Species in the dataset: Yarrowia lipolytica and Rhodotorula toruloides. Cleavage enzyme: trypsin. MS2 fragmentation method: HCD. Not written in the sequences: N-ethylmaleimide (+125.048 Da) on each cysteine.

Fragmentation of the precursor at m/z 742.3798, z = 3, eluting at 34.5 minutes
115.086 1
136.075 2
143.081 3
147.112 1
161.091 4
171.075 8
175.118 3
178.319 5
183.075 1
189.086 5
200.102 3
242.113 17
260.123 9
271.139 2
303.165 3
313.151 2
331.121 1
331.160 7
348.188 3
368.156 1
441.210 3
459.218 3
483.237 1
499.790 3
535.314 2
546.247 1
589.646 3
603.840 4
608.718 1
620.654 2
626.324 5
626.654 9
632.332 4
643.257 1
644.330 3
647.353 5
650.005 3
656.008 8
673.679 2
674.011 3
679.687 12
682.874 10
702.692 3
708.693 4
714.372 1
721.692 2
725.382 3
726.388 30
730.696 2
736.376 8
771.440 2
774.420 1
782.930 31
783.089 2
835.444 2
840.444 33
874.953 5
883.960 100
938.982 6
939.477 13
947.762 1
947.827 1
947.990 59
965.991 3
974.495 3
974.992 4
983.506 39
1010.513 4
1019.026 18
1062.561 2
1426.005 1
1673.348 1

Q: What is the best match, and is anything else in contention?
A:
#1 TSAAQSDLSASHAARPTTPSLR | 99%

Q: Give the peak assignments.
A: 115.086 = internal AA-28, 143.081 = internal AA, 161.091 = a2, 171.075 = b2-18, 175.118 = y1, 189.086 = b2, 200.102 = internal AQ, 242.113 = b3-18, 260.123 = b3, 271.139 = internal AAQ, 303.165 = a4, 313.151 = b4-18, 331.160 = b4, 441.210 = b5-18, 459.218 = b5, 499.790 = y9(2+), 535.314 = y10(2+), 546.247 = b6, 603.840 = y11(2+), 647.353 = y12(2+), 656.008 = y19(3+), 679.687 = y20(3+), 682.874 = y13(2+), 708.693 = y21(3+), 726.388 = y14(2+), 736.376 = precursor-18(3+), 771.440 = y7, 774.420 = y15-17(2+), 782.930 = y15(2+), 840.444 = y16(2+), 874.953 = y17-18(2+), 883.960 = y17(2+), 938.982 = y18-18(2+), 939.477 = y18-17(2+), 947.990 = y18(2+), 974.495 = y19-18(2+), 974.992 = y19-17(2+), 983.506 = y19(2+), 1010.513 = y20-17(2+), 1019.026 = y20(2+)